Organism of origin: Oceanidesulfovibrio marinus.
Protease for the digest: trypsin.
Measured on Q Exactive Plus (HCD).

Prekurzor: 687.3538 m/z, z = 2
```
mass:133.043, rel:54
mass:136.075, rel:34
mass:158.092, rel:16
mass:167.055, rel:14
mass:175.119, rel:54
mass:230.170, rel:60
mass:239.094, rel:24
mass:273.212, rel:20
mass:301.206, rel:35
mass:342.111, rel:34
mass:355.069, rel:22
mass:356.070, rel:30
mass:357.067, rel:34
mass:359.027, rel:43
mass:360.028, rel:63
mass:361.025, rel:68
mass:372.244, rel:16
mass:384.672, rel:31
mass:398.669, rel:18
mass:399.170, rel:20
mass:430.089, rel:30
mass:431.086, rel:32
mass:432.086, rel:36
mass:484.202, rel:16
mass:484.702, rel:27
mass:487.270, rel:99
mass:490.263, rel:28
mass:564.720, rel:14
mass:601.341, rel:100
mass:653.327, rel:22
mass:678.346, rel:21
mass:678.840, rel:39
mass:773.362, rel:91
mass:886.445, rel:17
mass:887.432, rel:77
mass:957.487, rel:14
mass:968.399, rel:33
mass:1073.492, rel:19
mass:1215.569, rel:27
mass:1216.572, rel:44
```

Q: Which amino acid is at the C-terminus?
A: R, arginine.

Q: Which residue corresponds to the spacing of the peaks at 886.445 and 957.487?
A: Taking the difference yields 71.042, in agreement with alanine (A), residue mass 71.037.

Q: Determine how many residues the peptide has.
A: The peptide has 12 residues.

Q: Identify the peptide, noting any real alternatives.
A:
  [+229.1629]-AADGNDIANGAR (confidence 99%)

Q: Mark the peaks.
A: y1 = 175.119, y6 = 601.341, y9 = 887.432, y11 = 1073.492, b1 = 301.206, b2 = 372.244, b3 = 487.270, b6 = 773.362, b7 = 886.445, b8 = 957.487, y1-NH3 = 158.092, a1 = 273.212, parent-H2O++ = 678.346, parent-NH3++ = 678.840, whole tag = 230.170

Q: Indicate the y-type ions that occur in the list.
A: y1, y6, y9 and y11.

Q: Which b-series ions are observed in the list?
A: b1, b2, b3, b6, b7 and b8.

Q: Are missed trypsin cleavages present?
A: None present.